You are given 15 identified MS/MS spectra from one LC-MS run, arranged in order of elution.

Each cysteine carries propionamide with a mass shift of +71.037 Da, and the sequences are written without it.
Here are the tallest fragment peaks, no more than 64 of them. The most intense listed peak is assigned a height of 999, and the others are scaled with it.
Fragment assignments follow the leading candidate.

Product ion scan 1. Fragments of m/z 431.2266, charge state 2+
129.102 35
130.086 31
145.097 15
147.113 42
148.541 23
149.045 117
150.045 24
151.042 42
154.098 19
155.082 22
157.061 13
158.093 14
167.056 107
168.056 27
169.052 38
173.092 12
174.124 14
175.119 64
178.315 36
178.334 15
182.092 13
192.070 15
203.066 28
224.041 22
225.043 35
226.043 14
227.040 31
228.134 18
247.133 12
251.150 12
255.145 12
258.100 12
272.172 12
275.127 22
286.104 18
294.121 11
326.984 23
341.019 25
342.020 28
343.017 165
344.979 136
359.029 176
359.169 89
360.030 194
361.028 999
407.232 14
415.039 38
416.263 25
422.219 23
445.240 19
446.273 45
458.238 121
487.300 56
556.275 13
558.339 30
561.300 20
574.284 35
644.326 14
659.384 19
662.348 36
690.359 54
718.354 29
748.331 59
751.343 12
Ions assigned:
175.12: y1
446.27: y4
662.35: y6
422.22: parent-H2O^2+
561.30: y5
158.09: y1-NH3
644.33: y6-H2O
182.09: b2-H2O
Interpretation: QATDSALR
Est. probability: 90%
Close rivals: none close
Modifications: none
Neutral mass: 860.439 Da

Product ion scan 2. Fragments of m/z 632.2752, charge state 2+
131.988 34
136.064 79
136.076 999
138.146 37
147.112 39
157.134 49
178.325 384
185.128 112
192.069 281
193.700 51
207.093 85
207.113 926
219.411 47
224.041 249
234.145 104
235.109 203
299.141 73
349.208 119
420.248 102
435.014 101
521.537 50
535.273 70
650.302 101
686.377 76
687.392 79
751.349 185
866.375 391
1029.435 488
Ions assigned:
136.08: immonium Y
207.11: a2
1029.44: y9
866.38: y8
235.11: b2
751.35: y7
349.21: y3
420.25: y4
650.30: y6
535.27: y5
147.11: y1
Interpretation: AYYDTDDATTK
Est. probability: 99%
Close rivals: none close
Modifications: none
Neutral mass: 1262.536 Da

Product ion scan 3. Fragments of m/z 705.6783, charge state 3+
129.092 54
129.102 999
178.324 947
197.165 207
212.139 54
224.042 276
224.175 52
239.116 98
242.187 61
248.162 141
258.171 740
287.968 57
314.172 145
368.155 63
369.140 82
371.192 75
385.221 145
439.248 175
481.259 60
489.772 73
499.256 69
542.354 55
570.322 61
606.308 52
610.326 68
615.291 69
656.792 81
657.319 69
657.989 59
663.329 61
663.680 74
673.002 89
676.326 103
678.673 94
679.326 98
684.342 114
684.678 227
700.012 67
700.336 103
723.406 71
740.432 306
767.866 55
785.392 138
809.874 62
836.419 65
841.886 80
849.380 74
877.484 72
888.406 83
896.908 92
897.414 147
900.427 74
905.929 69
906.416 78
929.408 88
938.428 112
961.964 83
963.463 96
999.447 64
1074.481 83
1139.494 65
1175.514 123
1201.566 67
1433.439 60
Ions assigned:
129.10: y1-H2O
740.43: b7
684.68: parent-CH4SO^3+ isotope
439.25: b8^2+
314.17: b6^2+
385.22: y3
248.16: y2
785.39: y7-CH4SO
684.34: parent-CH4SO^3+
849.38: y7
489.77: b9^2+
877.48: b8
723.41: b7-NH3
615.29: y5-CH4SO
610.33: b6-NH3
700.01: parent-NH3^3+
570.32: b5
242.19: b2
481.26: b9-NH3^2+
224.18: b2-H2O
Interpretation: KLQEAGIHTCNGLM[Oxidation]M[Oxidation]HTK
Est. probability: 99%
Close rivals: none close
Modifications: oxidation on M14 and oxidation on M15
Neutral mass: 2114.013 Da

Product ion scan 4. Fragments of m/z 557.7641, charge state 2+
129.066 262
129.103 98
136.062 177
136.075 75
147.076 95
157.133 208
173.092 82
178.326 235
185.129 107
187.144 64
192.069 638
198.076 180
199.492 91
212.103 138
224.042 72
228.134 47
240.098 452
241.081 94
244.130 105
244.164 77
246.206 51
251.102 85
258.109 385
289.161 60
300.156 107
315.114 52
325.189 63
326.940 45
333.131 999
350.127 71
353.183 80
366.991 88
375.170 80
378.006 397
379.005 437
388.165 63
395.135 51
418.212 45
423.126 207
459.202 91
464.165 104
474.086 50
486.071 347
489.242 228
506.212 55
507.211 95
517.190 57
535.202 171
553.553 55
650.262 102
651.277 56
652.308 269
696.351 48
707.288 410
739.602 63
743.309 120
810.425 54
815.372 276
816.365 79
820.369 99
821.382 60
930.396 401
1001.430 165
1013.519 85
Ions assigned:
930.40: y7
815.37: y6
652.31: y5
489.24: y4
157.13: a2
1001.43: y8
185.13: b2
300.16: b3
136.08: immonium Y
289.16: y2
418.21: y3
Interpretation: LADYYAENR
Est. probability: 99%
Close rivals: none close
Modifications: none
Neutral mass: 1113.514 Da

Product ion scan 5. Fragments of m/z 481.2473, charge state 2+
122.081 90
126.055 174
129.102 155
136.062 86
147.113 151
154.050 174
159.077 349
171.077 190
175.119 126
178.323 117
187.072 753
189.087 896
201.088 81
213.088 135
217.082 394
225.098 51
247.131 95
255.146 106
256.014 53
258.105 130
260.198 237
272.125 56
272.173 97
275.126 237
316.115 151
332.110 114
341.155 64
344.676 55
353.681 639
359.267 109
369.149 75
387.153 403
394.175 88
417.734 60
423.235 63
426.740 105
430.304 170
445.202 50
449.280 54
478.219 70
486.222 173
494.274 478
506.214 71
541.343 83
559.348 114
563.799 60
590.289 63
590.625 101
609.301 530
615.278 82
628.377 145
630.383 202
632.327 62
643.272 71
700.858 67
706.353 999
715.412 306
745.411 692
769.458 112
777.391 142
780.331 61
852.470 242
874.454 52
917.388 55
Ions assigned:
189.09: a2
745.41: y7
387.15: int(DAEA)
217.08: b2
260.20: y2
630.38: y6
430.30: y4
129.10: y1-H2O
147.11: y1
316.12: int(EDA)
332.11: b3
559.35: y5
359.27: y3
272.13: int(AEA)
874.45: y8
Interpretation: SEDAEAVLK
Est. probability: 99%
Close rivals: none close
Modifications: none
Neutral mass: 960.480 Da
Probably mixed in: DAAPDATFR, charge 2, m/z 482.23; its peaks: y1 175.12, b2 187.07, y3 423.24, y4 494.27, y5 609.30, y6 706.35, y7 777.39

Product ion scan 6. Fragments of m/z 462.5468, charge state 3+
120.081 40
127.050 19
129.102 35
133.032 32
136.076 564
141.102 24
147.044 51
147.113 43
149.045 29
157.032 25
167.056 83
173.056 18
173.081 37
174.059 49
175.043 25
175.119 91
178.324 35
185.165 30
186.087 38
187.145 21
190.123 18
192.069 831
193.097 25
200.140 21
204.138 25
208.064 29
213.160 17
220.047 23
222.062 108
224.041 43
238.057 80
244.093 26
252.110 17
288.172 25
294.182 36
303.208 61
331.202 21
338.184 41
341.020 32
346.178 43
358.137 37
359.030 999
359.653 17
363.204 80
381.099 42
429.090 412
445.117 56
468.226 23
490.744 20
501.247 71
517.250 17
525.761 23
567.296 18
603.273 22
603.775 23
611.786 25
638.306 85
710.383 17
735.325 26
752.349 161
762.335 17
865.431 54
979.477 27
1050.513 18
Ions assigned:
136.08: immonium Y
752.35: y5
175.12: y1
638.31: y4
501.25: y3
865.43: y6
338.18: y2
358.14: int(GDAN)
979.48: y7
244.09: int(GDA)
735.33: y5-NH3
611.79: y10^2+
193.10: a2
603.78: y10-NH3^2+ isotope
525.76: y8^2+
603.27: y10-NH3^2+
1050.51: y8
517.25: y8-NH3^2+
Interpretation: YGDANINHYYR
Est. probability: 99%
Close rivals: none close
Modifications: none
Neutral mass: 1384.619 Da

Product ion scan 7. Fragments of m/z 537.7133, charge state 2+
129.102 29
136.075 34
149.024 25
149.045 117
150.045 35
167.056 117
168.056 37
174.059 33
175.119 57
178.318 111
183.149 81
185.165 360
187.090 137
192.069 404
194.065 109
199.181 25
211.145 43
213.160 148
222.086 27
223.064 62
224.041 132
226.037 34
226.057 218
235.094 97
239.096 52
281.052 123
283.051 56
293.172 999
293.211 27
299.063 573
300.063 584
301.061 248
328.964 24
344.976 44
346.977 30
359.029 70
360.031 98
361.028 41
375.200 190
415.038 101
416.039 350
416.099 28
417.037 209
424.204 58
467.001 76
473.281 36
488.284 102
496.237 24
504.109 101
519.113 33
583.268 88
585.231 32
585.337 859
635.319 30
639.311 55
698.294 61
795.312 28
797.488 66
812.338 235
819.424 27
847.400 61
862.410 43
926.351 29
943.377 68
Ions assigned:
812.34: y6
235.09: a2
583.27: y4
943.38: y7
698.29: y5
175.12: y1
926.35: y7-NH3
795.31: y6-NH3
496.24: y3
Interpretation: MMNDSFCR
Est. probability: 90%
Close rivals: none close
Modifications: only the fixed ones
Neutral mass: 1073.412 Da

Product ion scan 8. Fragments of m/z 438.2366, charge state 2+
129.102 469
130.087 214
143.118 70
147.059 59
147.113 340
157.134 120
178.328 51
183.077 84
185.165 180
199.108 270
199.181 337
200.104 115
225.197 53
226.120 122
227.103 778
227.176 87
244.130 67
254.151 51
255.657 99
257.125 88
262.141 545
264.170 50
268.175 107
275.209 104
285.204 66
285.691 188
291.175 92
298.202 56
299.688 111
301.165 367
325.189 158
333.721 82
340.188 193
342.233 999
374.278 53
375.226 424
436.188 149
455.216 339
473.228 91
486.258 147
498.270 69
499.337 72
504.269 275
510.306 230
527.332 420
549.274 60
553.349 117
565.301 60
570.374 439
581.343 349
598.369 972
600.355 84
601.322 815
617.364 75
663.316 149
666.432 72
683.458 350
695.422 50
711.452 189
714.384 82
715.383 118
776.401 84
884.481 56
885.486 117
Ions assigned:
262.14: y2
129.10: y1-H2O
147.11: y1
130.09: y1-NH3
185.17: a2
663.32: y5
436.19: y3
776.40: y6
244.13: y2-H2O
549.27: y4
Interpretation: VLNLCDK
Est. probability: 90%
Close rivals: none close
Modifications: only the fixed ones
Neutral mass: 874.459 Da
Probably mixed in: KRIEAIPQIDK, charge 3, m/z 437.60; its peaks: b2 285.20, y3 375.23, b4 527.33, b5 598.37, b6 711.45

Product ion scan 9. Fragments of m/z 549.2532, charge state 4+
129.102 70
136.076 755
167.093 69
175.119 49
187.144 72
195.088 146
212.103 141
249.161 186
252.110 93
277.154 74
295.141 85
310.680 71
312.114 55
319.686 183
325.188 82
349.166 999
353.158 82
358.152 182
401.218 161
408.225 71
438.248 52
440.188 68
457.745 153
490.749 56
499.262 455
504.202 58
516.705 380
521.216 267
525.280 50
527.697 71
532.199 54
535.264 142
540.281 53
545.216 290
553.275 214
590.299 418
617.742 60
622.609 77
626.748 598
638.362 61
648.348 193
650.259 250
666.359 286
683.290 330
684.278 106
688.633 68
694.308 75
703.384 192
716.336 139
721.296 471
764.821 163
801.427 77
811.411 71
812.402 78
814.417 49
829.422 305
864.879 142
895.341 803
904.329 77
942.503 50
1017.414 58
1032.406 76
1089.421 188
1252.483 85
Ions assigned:
349.17: y2
895.34: y7
136.08: immonium Y
626.75: y10^2+
721.30: y6
516.71: y8^2+
683.29: y11^2+
829.42: b7
545.22: y9^2+
666.36: b6
521.22: y4
650.26: y5
553.28: b5
648.35: b6-H2O
1089.42: y9
249.16: int(LY-CO)
358.15: int(YGH)
764.82: y12^2+
195.09: int(GH)
535.26: b5-H2O
864.88: y14^2+
252.11: int(NH)
1252.48: y10
353.16: int(TNH)
812.40: b7-NH3
801.43: a7
622.61: y15^3+
1032.41: y8
694.31: y17^3+
277.15: int(LY)
187.14: a2
811.41: b7-H2O
167.09: int(GH-CO)
440.19: int(TNHS)
638.36: a6
617.74: y10-H2O^2+
312.11: int(HC)
532.20: int(YGHC)
942.50: b8
525.28: a5
175.12: y1
Interpretation: LTNHSLYLYGHCAEGDCR
Est. probability: 99%
Close rivals: none close
Modifications: only the fixed ones
Neutral mass: 2192.984 Da

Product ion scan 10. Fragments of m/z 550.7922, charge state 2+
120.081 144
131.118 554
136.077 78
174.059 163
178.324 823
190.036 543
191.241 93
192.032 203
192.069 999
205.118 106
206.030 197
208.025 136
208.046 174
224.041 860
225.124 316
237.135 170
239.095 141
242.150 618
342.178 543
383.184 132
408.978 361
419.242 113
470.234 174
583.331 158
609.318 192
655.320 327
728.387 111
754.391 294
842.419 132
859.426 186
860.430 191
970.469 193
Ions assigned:
242.15: b2
342.18: y3
225.12: b2-NH3
970.47: y8-NH3
860.43: y7 isotope
859.43: y7
470.23: y4
120.08: immonium F
205.12: y2
Interpretation: LQEFLQHVS
Est. probability: 99%
Close rivals: none close
Modifications: none
Neutral mass: 1099.570 Da

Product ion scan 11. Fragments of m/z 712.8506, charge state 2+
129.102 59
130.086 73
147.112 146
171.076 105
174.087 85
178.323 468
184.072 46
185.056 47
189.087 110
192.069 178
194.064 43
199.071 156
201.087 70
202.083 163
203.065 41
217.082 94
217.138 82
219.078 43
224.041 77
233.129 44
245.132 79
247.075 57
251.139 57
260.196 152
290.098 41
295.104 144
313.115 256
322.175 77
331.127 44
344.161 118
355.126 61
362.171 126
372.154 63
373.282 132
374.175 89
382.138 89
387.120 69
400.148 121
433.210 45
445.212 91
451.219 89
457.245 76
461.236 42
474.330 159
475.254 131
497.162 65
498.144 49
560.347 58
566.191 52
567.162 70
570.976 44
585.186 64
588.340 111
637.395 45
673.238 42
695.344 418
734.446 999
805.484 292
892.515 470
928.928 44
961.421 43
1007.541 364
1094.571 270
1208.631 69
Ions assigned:
734.45: y6
892.52: y8
1007.54: y9
805.48: y7
1094.57: y10
313.12: b3-H2O
202.08: int(SN)
474.33: y4
199.07: b2-H2O
260.20: y2
147.11: y1
373.28: y3
475.25: int(PYTL)
362.17: int(PYT)
400.15: b4-H2O
344.16: int(PYT-H2O)
588.34: int(PYTLL)
189.09: a2
217.08: b2
174.09: int(SN-CO)
130.09: y1-NH3
1208.63: y11
129.10: y1-H2O
185.06: int(SD-H2O)
184.07: int(SN-H2O)
433.21: int(APYT)
637.40: y5
331.13: b3
673.24: b7-H2O
203.07: int(SD)
290.10: int(SDS)
Interpretation: ESNSDSAPYTLLK
Est. probability: 99%
Close rivals: none close
Modifications: none
Neutral mass: 1423.687 Da

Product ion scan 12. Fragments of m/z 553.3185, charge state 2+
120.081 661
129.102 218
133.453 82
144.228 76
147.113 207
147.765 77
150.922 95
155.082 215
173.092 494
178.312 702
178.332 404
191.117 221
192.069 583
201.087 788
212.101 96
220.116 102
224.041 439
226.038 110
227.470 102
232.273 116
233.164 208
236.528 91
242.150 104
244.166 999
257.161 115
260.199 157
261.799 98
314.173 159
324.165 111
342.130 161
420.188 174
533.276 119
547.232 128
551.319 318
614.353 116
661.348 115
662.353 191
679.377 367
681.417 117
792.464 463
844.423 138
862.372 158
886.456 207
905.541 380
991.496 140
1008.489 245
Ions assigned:
201.09: b2
173.09: a2
792.46: y6
905.54: y7
679.38: y5
551.32: y4
129.10: y1-H2O
147.11: y1
662.35: y5-NH3
420.19: int(QYQ)
314.17: b3
260.20: y2
533.28: int(LQYQ)
Interpretation: AELLQYQLK
Est. probability: 99%
Close rivals: none close
Modifications: none
Neutral mass: 1104.622 Da

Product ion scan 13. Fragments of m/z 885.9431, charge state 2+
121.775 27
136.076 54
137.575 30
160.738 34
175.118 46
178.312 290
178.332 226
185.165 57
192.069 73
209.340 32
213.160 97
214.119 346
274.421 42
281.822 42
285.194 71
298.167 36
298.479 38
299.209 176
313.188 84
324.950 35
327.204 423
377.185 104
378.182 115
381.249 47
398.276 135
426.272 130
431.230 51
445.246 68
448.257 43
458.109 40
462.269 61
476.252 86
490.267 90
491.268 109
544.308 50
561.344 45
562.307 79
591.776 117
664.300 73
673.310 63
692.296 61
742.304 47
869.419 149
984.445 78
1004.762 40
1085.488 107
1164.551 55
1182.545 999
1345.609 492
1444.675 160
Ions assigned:
1182.55: y11
1345.61: y12
327.20: b4
214.12: b3
299.21: a4
1444.68: y13
869.42: y8
398.28: a5
426.27: b5
591.78: y11^2+
378.18: y3
491.27: y4
1085.49: y10
213.16: int(VI)
562.31: y5
984.45: y9
664.30: y12-H2O^2+
673.31: y12^2+
185.17: int(VI-CO)
136.08: immonium Y
Interpretation: GGVIVYPTDSGYALGCK
Est. probability: 99%
Close rivals: none close
Modifications: only the fixed ones
Neutral mass: 1769.872 Da

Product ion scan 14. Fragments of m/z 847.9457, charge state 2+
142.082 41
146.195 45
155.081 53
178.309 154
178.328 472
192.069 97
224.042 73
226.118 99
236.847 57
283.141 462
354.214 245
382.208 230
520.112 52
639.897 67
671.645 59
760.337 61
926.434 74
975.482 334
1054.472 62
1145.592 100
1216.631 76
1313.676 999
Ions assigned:
1313.68: y12
283.14: b3
975.48: y8
354.21: a4
382.21: b4
1145.59: y10
226.12: int(PQ)
1216.63: y11
155.08: b2
Interpretation: GPQVPAGLPMTEEQLK
Est. probability: 90%
Close rivals: none close
Modifications: none
Neutral mass: 1693.877 Da

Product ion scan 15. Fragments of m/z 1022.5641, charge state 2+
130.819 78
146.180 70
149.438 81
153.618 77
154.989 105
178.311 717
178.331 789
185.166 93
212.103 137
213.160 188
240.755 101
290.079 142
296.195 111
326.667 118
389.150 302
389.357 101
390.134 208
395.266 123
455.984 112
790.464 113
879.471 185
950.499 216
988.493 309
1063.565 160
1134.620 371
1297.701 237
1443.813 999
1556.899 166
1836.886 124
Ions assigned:
1443.81: y13
1134.62: y10
389.15: b3
950.50: y8
879.47: y7
1556.90: y14
1063.57: y9
290.08: b2
Interpretation: CDVVLPLVAIATPIEYTR
Est. probability: 90%
Close rivals: none close
Modifications: only the fixed ones
Neutral mass: 2043.114 Da

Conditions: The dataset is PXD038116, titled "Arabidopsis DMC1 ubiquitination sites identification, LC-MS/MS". Sample details: organism: Arabidopsis thaliana; material: recombinant DMC1 protein purified from Escherichia coli; treatment: in vitro ubiquitination assay. Cleavage enzyme: trypsin. The spectra were recorded on Orbitrap Fusion Lumos.